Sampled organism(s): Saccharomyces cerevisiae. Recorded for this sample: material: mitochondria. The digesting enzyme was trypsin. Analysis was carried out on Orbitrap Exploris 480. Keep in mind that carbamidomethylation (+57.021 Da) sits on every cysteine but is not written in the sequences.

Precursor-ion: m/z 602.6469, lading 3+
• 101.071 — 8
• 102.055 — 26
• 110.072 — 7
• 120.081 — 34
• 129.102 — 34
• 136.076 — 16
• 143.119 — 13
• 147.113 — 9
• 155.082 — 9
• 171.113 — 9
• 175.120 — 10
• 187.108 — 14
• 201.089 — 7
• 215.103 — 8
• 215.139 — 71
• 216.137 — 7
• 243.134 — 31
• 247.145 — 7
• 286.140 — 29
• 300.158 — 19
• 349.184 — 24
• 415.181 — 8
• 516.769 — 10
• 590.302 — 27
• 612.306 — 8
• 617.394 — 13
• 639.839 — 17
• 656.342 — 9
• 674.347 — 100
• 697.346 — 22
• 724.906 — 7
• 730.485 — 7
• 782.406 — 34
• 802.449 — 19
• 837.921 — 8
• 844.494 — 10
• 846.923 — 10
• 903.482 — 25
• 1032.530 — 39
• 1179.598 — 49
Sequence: unidentified